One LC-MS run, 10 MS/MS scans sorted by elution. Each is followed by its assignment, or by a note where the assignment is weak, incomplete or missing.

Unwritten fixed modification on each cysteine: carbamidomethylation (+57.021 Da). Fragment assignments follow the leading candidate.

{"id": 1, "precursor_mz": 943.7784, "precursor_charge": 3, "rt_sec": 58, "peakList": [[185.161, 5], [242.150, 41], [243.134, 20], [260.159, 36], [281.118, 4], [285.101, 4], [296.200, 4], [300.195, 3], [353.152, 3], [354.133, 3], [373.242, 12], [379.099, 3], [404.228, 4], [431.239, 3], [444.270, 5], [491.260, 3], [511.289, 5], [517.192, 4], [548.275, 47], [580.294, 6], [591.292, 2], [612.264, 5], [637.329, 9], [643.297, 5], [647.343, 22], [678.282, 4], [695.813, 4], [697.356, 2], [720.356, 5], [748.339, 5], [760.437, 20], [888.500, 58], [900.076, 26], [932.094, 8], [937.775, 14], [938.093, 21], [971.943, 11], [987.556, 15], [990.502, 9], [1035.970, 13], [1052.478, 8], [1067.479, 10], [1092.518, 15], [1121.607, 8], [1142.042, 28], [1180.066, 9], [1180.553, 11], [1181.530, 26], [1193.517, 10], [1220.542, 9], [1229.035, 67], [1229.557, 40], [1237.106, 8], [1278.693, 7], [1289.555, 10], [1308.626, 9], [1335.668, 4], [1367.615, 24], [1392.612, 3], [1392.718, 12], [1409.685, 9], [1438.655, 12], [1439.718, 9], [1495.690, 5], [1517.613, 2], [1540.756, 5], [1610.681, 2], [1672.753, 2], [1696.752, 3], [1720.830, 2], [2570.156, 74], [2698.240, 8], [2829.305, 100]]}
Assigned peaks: 260.159 -> y2 +QL, 373.242 -> y3 +L, 1121.607 -> y10, 1439.718 -> y14, 720.356 -> y14^2, 1540.756 -> y15 +T, 300.195 -> b3 +LVS, 511.289 -> b5 +PN, 678.282 -> b6 +S(+79.97), 1289.555 -> b12, 1193.517 -> b23^2, 1229.035 -> b24^2 +A, 2570.156 -> b25 +L, 2698.240 -> b26 +Q, 242.150 -> y2-18, 243.134 -> y2-17, 888.500 -> y8-18, 1517.613 -> b15-17, 1180.066 -> b24-98^2, 1220.542 -> b24-17^2, 937.775 -> parent-18^3, 938.093 -> parent-17^3, 2829.305 -> parent, 379.099 -> PNS(+79.97) internal
Assignment: LVSPNS(+79.97)PGSNQQTGSSSSQHPDLALQL
Estimated confidence: 85%

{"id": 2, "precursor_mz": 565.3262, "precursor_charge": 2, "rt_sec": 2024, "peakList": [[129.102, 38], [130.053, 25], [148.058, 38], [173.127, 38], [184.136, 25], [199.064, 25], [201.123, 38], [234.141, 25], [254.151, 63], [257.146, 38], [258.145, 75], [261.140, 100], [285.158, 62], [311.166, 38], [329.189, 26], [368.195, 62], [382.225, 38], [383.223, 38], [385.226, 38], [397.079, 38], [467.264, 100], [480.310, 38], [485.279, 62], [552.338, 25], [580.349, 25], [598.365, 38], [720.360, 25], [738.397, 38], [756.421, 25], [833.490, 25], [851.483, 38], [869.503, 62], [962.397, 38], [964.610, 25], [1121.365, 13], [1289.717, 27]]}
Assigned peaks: 148.058 -> y1 +E, 261.140 -> y2 +L, 201.123 -> b2 +TV, 258.145 -> b3 +G, 485.279 -> b6 +AGV, 598.365 -> b7 +I, 756.421 -> b9 +GT, 869.503 -> b10 +I, 311.166 -> b4-18, 368.195 -> b5-18, 467.264 -> b6-18, 580.349 -> b7-18, 851.483 -> b10-18, 173.127 -> a2
Assignment: TVGAGVIGTILE
Estimated confidence: 99%

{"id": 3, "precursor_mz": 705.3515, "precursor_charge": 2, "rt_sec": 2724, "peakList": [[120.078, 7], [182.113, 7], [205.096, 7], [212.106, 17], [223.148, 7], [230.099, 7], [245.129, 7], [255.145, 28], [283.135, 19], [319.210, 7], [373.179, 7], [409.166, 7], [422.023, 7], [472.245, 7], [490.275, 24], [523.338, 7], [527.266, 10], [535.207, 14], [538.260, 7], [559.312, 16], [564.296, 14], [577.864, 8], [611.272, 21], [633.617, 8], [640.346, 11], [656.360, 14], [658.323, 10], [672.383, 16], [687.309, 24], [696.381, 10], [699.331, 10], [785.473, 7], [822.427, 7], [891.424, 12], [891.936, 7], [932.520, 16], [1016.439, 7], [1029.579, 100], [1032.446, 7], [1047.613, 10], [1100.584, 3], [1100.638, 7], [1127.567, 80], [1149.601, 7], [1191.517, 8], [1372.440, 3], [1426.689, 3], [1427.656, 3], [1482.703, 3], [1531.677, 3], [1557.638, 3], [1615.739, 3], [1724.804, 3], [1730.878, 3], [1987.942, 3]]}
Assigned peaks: 490.275 -> y4, 1127.567 -> y9, 564.296 -> y9^2, 212.106 -> b3 +GGP, 283.135 -> b4 +A, 527.266 -> b6 +PF, 640.346 -> b7 +L, 672.383 -> y6-98, 785.473 -> y7-98, 932.520 -> y8-98, 1029.579 -> y9-98, 1100.638 -> y10-98, 255.145 -> a4, 656.360 -> parent-98^2, 245.129 -> PF internal, 120.078 -> immonium F
Assignment: GGPAPFLLS(+79.97)PAFR
Estimated confidence: 99%

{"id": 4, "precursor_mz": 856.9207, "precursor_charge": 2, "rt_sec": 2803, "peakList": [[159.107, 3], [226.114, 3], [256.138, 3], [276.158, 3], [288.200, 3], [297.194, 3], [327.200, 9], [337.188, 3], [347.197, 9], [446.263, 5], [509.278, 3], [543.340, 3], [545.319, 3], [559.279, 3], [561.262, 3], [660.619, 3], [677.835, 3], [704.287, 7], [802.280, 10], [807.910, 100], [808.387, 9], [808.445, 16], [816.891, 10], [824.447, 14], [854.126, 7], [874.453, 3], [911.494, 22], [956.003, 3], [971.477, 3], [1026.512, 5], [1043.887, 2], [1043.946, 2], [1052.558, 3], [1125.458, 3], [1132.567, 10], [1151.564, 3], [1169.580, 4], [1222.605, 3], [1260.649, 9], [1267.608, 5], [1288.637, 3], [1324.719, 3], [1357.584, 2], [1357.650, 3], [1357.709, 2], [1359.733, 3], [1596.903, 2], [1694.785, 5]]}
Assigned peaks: 276.158 -> y2 +EK, 347.197 -> y3 +A, 446.263 -> y4 +V, 545.319 -> y5 +V, 1132.567 -> y10, 1260.649 -> y11 +K, 1359.733 -> y12 +V, 971.477 -> b9-98
Assignment: S(+79.97)VSVKEEETVVVAEK
Estimated confidence: 85%

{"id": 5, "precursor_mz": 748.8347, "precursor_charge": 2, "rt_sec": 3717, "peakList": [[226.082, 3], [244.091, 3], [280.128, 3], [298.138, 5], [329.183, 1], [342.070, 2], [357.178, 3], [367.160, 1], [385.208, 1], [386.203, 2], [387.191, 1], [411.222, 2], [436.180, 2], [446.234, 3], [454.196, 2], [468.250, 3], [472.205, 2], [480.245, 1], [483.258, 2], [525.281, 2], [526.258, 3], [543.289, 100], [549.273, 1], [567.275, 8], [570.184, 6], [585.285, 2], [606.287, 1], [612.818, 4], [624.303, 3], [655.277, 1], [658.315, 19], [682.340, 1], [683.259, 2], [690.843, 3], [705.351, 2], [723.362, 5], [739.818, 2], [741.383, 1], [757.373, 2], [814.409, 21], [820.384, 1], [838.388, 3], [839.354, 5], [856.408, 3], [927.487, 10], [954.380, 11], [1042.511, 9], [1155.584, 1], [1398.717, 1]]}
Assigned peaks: 446.234 -> y4, 543.289 -> y5 +P, 658.315 -> y6 +D, 757.373 -> y7 +V, 814.409 -> y8 +G, 927.487 -> y9 +L, 1042.511 -> y10 +D, 1155.584 -> y11 +L, 342.070 -> b3 +SSS(+79.97), 570.184 -> b5 +LD, 683.259 -> b6 +L, 839.354 -> b8 +GV, 954.380 -> b9 +D, 525.281 -> y5-18, 526.258 -> y5-17, 612.818 -> y12-98^2, 244.091 -> b3-98, 357.178 -> b4-98, 472.205 -> b5-98, 585.285 -> b6-98, 741.383 -> b8-98, 856.408 -> b9-98, 739.818 -> parent-18^2, 385.208 -> DLGV internal
Assignment: SSS(+79.97)LDLGVDPPSSR
Estimated confidence: 55%
Next best: S(+79.97)SSLDLGVDPPSSR (25%); SS(+79.97)SLDLGVDPPSSR (15%)

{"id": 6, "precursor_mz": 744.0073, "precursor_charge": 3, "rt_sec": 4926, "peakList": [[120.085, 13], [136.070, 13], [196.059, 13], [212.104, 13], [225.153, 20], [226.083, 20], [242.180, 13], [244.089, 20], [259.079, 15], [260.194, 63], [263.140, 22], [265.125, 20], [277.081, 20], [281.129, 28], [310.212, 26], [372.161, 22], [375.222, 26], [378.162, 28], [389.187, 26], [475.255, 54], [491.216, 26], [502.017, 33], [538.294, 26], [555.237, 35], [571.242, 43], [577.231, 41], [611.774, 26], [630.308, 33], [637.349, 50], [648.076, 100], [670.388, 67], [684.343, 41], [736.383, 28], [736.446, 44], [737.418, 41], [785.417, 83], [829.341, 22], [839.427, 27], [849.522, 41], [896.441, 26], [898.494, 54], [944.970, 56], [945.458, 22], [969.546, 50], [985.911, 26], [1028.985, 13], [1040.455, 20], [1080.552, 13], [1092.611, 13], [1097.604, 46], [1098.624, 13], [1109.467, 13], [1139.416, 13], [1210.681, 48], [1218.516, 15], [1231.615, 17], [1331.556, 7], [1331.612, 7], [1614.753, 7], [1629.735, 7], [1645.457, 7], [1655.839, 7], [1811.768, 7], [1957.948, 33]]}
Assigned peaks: 260.194 -> y2 +LK, 375.222 -> y3 +D, 538.294 -> y4 +Y, 637.349 -> y5 +V, 849.522 -> y7 +LV, 839.427 -> y14^2, 896.441 -> y15^2 +N, 944.970 -> y16^2 +P, 1139.416 -> b10, 985.911 -> b17^2, 1957.948 -> y17-98, 244.089 -> b3-98
Assignment: SSS(+79.97)PNEDRGENQLVVYDLK
Estimated confidence: 55%
Next best: S(+79.97)SSPNEDRGENQLVVYDLK (25%); SS(+79.97)SPNEDRGENQLVVYDLK (15%)

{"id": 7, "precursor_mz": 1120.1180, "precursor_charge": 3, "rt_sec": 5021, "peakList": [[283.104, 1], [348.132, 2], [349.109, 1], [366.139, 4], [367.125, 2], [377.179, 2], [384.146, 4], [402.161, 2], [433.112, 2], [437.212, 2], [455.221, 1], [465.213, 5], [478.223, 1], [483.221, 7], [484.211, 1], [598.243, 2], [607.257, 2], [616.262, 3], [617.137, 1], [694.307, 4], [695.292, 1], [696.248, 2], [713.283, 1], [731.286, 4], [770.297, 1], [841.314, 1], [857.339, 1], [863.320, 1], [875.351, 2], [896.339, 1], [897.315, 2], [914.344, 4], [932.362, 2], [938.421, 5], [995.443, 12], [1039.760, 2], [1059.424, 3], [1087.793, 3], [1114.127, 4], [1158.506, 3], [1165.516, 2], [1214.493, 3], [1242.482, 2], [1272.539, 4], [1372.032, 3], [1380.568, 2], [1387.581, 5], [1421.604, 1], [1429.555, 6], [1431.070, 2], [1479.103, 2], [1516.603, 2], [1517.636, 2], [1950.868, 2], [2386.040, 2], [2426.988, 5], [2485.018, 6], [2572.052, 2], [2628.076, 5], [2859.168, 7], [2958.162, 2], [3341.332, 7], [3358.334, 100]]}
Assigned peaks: 377.179 -> y3 +SDR, 478.223 -> y4 +T, 607.257 -> y5 +E, 694.307 -> y6 +S, 938.421 -> y8 +PF, 995.443 -> y9 +G, 1158.506 -> y10 +Y, 1272.539 -> y11 +N, 1387.581 -> y12 +D, 1516.603 -> y13 +E, 1950.868 -> y17, 1059.424 -> y18^2 +S(+79.97), 2426.988 -> y21 +PPD, 1242.482 -> y22^2 +G, 2628.076 -> y24 +GS, 1372.032 -> y25^2 +D, 1429.555 -> y26^2 +D, 1479.103 -> y27^2 +V, 402.161 -> b4, 616.262 -> b6 +VD, 731.286 -> b7 +D, 875.351 -> b9 +GS, 932.362 -> b10 +G, 2386.040 -> y22-98, 1380.568 -> y26-98^2, 2859.168 -> y27-98, 283.104 -> b3-18, 384.146 -> b4-18, 483.221 -> b5-18, 484.211 -> b5-17, 598.243 -> b6-18, 713.283 -> b7-18, 770.297 -> b8-18, 857.339 -> b9-18, 914.344 -> b10-18, 863.320 -> b17-18^2, 1114.127 -> parent-18^3, 3358.334 -> parent, 465.213 -> YGPF internal
Assignment: ENGTVDDGSGPPDS(+79.97)PTHVEDNYGPFSETSDR
Estimated confidence: 95%

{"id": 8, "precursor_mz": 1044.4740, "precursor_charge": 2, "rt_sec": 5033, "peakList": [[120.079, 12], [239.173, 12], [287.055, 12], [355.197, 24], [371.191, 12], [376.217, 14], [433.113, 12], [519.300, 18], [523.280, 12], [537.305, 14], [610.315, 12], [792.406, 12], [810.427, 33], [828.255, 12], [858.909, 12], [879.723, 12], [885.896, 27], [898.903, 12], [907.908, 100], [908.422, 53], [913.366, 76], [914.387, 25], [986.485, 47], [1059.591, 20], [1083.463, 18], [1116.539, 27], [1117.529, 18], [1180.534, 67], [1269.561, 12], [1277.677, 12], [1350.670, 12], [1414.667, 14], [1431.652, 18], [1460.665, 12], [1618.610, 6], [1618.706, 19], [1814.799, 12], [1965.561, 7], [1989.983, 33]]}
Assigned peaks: 913.366 -> y9, 1083.463 -> y11 +GI, 1180.534 -> y12 +P, 1618.706 -> y16, 1814.799 -> y18 +PV, 907.908 -> y18^2, 371.191 -> b4, 908.422 -> b9, 1116.539 -> y12-64, 858.909 -> y18-98^2, 898.903 -> y18-18^2, 523.280 -> b6-18, 610.315 -> b7-98, 810.427 -> b9-98, 355.197 -> SLPG internal
Assignment: SSVPVAS(+79.97)SLPGIGM(+15.99)DSM(+15.99)AAAK
Estimated confidence: 50%
Next best: SSVPVASS(+79.97)LPGIGM(+15.99)DSM(+15.99)AAAK (40%)

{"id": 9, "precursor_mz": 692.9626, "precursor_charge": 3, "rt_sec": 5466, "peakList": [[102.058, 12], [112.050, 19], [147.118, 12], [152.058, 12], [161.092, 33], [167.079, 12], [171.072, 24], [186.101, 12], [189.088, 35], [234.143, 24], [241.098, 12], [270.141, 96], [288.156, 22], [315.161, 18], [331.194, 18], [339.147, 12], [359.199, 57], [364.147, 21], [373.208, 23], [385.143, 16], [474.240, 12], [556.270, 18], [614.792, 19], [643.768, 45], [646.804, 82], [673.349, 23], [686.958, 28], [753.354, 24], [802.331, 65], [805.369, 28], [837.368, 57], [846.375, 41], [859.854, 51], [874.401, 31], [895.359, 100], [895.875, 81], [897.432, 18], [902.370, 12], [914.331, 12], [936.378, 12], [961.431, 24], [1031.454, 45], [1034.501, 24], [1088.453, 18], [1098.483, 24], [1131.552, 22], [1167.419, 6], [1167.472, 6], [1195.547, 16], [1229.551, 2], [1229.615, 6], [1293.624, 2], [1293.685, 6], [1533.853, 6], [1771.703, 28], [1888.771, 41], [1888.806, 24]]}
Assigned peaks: 234.143 -> y2 +SK, 874.401 -> y7, 961.431 -> y8 +S, 1098.483 -> y9 +H, 1195.547 -> y10 +P, 646.804 -> y11^2 +P, 802.331 -> y14^2 +GSS(+79.97), 859.854 -> y15^2 +D, 895.359 -> y16^2 +A, 1888.806 -> y17 +V, 189.088 -> b2 +TS, 288.156 -> b3 +V, 359.199 -> b4 +A, 364.147 -> y3-17, 673.349 -> y6-64, 1034.501 -> y9-64, 1131.552 -> y10-64, 753.354 -> y14-98^2, 1771.703 -> y16-18, 846.375 -> y16-98^2, 936.378 -> y17-17^2, 270.141 -> b3-18, 161.092 -> a2, 331.194 -> a4, 686.958 -> parent-18^3
Assignment: TSVADGSS(+79.97)PPHSHNIEM(+15.99)SK
Estimated confidence: 75%
Next best: TSVADGS(+79.97)SPPHSHNIEM(+15.99)SK (25%)
From protein: Syntaxin-122 (SYP122, Q9SVC2)

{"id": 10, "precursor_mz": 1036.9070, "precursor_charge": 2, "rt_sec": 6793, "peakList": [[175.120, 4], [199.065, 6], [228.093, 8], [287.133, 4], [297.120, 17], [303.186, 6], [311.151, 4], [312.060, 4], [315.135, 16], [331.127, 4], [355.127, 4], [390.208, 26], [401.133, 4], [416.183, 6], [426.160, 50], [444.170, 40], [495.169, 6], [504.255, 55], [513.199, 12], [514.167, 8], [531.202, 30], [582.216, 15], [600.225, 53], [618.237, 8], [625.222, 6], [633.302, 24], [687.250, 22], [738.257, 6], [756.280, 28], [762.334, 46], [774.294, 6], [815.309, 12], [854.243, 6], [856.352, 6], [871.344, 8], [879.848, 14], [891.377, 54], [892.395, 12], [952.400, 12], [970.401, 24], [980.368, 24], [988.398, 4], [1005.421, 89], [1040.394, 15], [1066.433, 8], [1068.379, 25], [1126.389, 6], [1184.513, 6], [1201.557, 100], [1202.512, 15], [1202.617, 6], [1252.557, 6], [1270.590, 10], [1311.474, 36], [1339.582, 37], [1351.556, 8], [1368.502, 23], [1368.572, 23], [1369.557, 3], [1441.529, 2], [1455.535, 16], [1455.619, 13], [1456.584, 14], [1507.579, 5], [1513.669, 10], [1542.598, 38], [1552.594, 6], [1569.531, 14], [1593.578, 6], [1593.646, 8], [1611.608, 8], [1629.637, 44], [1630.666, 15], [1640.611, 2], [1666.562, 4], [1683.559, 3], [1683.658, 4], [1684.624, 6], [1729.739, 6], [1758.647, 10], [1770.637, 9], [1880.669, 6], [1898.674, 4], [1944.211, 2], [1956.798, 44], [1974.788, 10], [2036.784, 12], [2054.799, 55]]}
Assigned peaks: 175.120 -> y1 +R, 390.208 -> y3 +SQ, 504.255 -> y4 +N, 633.302 -> y5 +E, 762.334 -> y6 +E, 891.377 -> y7 +E, 1005.421 -> y8 +N, 1201.557 -> y10 +PV, 1542.598 -> y13 +SSS(+79.97), 1629.637 -> y14 +S, 815.309 -> y14^2, 1758.647 -> y15 +E, 879.848 -> y15^2, 980.368 -> y17^2 +NS, 228.093 -> b2 +(+42.01)-AN, 315.135 -> b3 +S, 444.170 -> b4 +E, 531.202 -> b5 +S, 618.237 -> b6 +S, 1068.379 -> b10, 1311.474 -> b12 +NE, 1569.531 -> b14 +EE, 1770.637 -> b16 +NS, 1898.674 -> b17 +Q, 988.398 -> y8-17, 1184.513 -> y10-17, 1270.590 -> y11-98, 1611.608 -> y14-18, 297.120 -> b3-18, 426.160 -> b4-18, 513.199 -> b5-18, 600.225 -> b6-18, 687.250 -> b7-18, 774.294 -> b8-98, 854.243 -> b8-18, 871.344 -> b9-98, 970.401 -> b10-98, 1666.562 -> b15-17, 1880.669 -> b17-18, 287.133 -> a3, 1040.394 -> a10
Assignment: (+42.01)-ANSESSSS(+79.97)PVNEEENSQR
Estimated confidence: 80%
Next best: (+42.01)-ANSESSS(+79.97)SPVNEEENSQR (15%)

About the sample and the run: Origin (species): Arabidopsis thaliana. The peptides come from proteins digested with trypsin. MS used: TripleTOF 5600.